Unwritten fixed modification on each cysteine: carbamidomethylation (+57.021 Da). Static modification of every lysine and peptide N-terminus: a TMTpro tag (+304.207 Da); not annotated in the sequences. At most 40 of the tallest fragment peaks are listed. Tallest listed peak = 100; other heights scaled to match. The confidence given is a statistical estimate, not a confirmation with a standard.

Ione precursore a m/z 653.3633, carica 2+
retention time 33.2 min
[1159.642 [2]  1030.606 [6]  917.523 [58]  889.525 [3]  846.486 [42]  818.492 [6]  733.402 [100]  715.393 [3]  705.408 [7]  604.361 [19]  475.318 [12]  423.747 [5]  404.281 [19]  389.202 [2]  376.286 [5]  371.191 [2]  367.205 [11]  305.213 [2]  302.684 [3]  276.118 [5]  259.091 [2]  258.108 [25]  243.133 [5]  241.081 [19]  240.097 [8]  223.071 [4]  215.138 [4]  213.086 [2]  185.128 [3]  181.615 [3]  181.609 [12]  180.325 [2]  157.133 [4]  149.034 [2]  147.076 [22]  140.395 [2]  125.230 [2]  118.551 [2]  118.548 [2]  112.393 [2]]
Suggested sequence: VAEELALEQ
Certainty: 0.99
Elemental formula: C51[13C]7H97N11[15N]2O20
Theoretical neutral mass: 1304.7148 Da
Mass error: -2.1 ppm
Share of listed intensity explained: 82%
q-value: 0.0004
Protein match: MICOS complex subunit MIC19 (CHCHD3, Q9NX63)
Residues: 66-74
Species: Homo sapiens
Specificity: one end was not made by the enzyme
Interpreted peaks: 147.076 is y1; 157.133 is LA-CO internal; 185.128 is LA internal; 215.138 is EL-CO internal; 243.133 is EL internal; 258.108 is y2-H2O; 259.091 is y2-NH3; 276.118 is y2; 305.213 is tag ion; 371.191 is y3-H2O; 376.286 is a1; 389.202 is y3; 404.281 is b1; 475.318 is b2; 604.361 is b3; 705.408 is a4; 715.393 is b4-H2O; 733.402 is b4; 818.492 is a5; 846.486 is b5; 889.525 is a6; 917.523 is b6; 1030.606 is b7; 1159.642 is b8

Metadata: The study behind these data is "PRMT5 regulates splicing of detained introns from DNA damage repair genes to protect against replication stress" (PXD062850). The sample was sourced from Homo sapiens. Conditions of this sample: material: Merkel cell carcinoma cells. Proteolytic enzyme: trypsin. MS instrument: Orbitrap Eclipse | fragmentation: HCD.